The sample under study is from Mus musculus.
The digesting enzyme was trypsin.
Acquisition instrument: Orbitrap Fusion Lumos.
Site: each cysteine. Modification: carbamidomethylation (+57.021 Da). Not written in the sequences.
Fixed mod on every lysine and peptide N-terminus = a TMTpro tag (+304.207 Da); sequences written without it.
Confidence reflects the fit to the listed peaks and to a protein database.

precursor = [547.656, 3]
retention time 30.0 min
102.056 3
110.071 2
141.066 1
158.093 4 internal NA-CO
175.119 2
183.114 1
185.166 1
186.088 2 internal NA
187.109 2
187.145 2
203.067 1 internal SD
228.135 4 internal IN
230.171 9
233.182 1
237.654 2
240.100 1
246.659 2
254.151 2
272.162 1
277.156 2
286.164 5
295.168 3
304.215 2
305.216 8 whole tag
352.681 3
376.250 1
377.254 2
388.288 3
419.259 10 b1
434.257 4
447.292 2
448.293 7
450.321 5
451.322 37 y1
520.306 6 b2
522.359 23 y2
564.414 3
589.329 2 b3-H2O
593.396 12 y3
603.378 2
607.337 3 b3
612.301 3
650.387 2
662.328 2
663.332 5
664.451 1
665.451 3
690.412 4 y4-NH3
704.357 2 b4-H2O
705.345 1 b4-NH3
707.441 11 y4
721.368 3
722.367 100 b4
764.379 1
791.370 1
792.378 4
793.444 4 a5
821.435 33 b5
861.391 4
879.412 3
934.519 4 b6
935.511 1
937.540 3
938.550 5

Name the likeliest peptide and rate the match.
NTSDVINAAK
Conf.: 0.99

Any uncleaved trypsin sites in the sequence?
Count: 0.

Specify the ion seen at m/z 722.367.
Identity of m/z 722.367: b4 - the first 4 residues (NTSD), charge 1+.

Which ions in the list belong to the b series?
b1, b2, b3, b4, b5 and b6.